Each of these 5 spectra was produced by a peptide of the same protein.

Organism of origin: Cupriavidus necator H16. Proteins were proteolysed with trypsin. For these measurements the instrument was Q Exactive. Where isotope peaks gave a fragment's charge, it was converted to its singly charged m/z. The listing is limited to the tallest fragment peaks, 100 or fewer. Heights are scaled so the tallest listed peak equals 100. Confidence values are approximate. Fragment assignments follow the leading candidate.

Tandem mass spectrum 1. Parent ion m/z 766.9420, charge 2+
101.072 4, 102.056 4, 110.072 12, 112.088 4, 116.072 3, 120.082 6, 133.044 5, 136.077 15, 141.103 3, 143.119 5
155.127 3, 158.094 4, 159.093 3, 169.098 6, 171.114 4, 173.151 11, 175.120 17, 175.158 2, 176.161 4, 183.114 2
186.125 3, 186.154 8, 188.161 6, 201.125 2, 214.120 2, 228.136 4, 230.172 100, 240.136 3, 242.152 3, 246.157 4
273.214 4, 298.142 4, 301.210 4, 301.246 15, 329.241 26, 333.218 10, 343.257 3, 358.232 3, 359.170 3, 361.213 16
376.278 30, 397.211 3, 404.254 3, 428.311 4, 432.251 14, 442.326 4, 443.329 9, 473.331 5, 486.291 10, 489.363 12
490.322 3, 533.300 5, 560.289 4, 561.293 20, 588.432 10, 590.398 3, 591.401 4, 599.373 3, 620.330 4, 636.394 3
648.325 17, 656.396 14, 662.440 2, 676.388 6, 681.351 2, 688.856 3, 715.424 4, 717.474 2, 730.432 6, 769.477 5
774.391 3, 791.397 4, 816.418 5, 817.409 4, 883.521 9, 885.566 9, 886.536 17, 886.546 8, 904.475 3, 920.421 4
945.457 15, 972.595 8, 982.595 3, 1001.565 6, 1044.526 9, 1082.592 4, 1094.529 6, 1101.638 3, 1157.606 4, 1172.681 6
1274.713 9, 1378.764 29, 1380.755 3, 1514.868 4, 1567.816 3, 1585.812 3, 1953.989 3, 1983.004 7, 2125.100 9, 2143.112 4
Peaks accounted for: imm. E = 102.06; intact tag = 230.17; internal PAE = 298.14; a1 = 333.22; b1 = 361.21; y1 = 376.28; internal PAEV = 397.21; a2 = 404.25; b2 = 432.25; y2 = 489.36; a3 = 533.30; b3 = 561.29; y3 = 588.43; a4 = 620.33; b4 = 648.33; y4 = 717.47; b6 = 816.42; y6 = 885.57; b7 = 945.46; y7 = 972.60; b8 = 1044.53; y8 = 1101.64; b9 = 1157.61; y9 = 1172.68
Suggested sequence: [TMT6plex]-MAESPAEVLK[TMT6plex]
Confidence in the match: 0.99

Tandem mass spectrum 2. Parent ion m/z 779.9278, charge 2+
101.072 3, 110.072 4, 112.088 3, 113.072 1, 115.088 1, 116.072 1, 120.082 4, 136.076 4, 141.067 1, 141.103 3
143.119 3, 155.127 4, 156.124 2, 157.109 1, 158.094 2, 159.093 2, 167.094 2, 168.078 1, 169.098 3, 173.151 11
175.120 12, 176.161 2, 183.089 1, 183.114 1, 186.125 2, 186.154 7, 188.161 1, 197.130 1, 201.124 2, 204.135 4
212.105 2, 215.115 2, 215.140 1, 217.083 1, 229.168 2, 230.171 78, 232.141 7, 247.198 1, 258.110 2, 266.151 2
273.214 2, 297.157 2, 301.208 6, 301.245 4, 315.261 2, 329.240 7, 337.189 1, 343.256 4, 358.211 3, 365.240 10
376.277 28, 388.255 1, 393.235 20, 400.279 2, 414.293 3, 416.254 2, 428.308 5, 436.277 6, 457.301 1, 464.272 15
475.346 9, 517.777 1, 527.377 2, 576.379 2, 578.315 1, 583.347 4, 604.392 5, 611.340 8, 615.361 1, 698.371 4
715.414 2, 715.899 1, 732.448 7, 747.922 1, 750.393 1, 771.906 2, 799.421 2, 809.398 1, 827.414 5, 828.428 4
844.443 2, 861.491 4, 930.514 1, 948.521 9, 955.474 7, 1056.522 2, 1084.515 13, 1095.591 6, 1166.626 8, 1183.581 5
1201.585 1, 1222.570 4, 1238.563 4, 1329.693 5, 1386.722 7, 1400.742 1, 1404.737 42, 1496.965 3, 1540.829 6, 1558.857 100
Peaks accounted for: imm. Q = 101.07; imm. F = 120.08; imm. Y = 136.08; intact tag = 230.17; y4-NH3++ = 358.21; a1 = 365.24; y1 = 376.28; b1 = 393.24; a2 = 436.28; b2 = 464.27; y2 = 475.35; a3 = 583.35; y3 = 604.39; b3 = 611.34; b4 = 698.37; y4-NH3 = 715.41; y4 = 732.45; a5 = 799.42; b5-H2O = 809.40; b5 = 827.41; y5 = 861.49; y6-H2O = 930.51; y6 = 948.52; b6 = 955.47; a7 = 1056.52; b7 = 1084.52; y7 = 1095.59; y8 = 1166.63; b8 = 1183.58; prec = 1558.86
Suggested sequence: [TMT6plex]-YAFSEQEVK[TMT6plex]
Confidence in the match: 0.99

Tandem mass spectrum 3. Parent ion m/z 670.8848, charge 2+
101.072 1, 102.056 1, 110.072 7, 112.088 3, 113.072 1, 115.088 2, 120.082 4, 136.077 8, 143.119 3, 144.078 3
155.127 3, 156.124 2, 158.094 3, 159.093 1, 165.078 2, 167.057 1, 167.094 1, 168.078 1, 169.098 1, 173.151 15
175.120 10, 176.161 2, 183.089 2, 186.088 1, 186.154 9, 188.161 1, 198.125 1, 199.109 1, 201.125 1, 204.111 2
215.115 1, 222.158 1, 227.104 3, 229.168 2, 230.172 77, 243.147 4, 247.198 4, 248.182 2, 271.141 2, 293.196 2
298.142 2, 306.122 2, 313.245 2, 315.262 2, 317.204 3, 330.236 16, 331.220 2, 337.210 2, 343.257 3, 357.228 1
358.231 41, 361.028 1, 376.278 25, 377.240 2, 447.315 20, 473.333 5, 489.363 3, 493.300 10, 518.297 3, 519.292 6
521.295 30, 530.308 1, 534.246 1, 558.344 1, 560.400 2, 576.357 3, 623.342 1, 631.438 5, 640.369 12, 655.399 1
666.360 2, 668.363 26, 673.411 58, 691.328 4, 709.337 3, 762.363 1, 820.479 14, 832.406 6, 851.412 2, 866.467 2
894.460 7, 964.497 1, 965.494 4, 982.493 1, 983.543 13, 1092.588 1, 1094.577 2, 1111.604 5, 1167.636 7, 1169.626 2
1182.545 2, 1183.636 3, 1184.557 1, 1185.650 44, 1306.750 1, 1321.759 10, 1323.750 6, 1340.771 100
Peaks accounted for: imm. Q = 101.07; imm. E = 102.06; imm. F = 120.08; imm. Y = 136.08; internal PE-CO = 199.11; internal PE = 227.10; intact tag = 230.17; internal PEA = 298.14; a1 = 330.24; y4++ = 337.21; b1 = 358.23; y1 = 376.28; y2 = 447.32; a2 = 493.30; b2 = 521.30; y3-H2O = 558.34; y3 = 576.36; a3 = 640.37; y4-H2O = 655.40; b3 = 668.36; y4 = 673.41; y5 = 820.48; a5 = 866.47; b5 = 894.46; b6 = 965.49; y6 = 983.54; prec = 1340.77
Suggested sequence: [TMT6plex]-QYFPEAK[TMT6plex]
Confidence in the match: 0.99

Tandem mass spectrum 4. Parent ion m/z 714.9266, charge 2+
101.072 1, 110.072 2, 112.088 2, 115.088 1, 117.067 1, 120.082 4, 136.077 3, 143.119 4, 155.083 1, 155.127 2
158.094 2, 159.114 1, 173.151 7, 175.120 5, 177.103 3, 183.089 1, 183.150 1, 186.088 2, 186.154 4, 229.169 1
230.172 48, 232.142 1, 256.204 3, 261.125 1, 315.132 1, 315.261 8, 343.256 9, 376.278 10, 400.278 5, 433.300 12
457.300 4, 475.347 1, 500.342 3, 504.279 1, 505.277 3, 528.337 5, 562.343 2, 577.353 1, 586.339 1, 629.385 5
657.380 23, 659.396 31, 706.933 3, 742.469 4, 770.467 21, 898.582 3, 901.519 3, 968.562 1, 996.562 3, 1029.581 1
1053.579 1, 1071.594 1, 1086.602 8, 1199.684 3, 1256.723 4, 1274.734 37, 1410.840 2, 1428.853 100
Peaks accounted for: internal GGA = 186.09; intact tag = 230.17; internal GGAE = 315.13; a1 = 315.26; b1 = 343.26; y1 = 376.28; b2 = 400.28; y2 = 433.30; b3 = 457.30; a4 = 500.34; b4 = 528.34; y3 = 562.34; a5 = 629.39; b5 = 657.38; y4 = 659.40; a6 = 742.47; b6 = 770.47; y6 = 901.52; a8 = 968.56; b8 = 996.56; y8 = 1029.58; b9 = 1053.58; y9 = 1086.60; prec = 1428.85
Suggested sequence: [TMT6plex]-LGGAELPEGK[TMT6plex]
Confidence in the match: 0.99

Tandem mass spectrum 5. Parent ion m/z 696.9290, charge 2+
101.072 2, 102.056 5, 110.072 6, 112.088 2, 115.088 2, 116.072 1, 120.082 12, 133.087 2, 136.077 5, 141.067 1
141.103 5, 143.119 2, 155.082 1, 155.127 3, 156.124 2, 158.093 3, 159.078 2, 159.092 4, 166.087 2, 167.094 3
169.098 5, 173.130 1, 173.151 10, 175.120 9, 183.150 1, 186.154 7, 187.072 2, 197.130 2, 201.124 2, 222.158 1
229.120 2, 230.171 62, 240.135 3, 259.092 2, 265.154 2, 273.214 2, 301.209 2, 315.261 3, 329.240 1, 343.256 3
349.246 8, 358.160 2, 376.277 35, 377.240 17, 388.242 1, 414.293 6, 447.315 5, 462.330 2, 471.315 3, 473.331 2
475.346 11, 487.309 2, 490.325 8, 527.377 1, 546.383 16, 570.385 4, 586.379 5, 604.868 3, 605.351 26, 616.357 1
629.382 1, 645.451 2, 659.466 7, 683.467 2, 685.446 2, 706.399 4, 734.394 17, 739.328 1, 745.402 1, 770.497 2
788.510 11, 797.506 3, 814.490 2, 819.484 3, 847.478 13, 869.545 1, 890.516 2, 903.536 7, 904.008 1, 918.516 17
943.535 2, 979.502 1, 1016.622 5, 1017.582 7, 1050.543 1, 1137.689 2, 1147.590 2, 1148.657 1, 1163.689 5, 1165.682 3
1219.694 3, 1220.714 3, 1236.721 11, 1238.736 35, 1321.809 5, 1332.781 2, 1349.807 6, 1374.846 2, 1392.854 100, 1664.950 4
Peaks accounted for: imm. E = 102.06; imm. F = 120.08; intact tag = 230.17; a1 = 349.25; internal LDE = 358.16; y1 = 376.28; b1 = 377.24; a2 = 462.33; y2 = 475.35; b2 = 490.33; y3 = 546.38; b3 = 605.35; y4 = 659.47; a4 = 706.40; b4 = 734.39; y5-H2O = 770.50; y5 = 788.51; a5 = 819.48; b5 = 847.48; a6 = 890.52; y6 = 903.54; b6 = 918.52; y7 = 1016.62; b7 = 1017.58; prec = 1392.85
Suggested sequence: [TMT6plex]-FLDELAVK[TMT6plex]
Confidence in the match: 0.99

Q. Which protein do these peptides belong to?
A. oligopeptidase A (dcp, Q0KBW6).

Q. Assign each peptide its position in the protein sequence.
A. LGGAELPEGK (145-154), MAESPAEVLK (297-306), FLDELAVK (307-314), YAFSEQEVK (356-364), QYFPEAK (365-371).

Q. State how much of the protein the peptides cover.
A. A total of 44 of 694 residues (6%).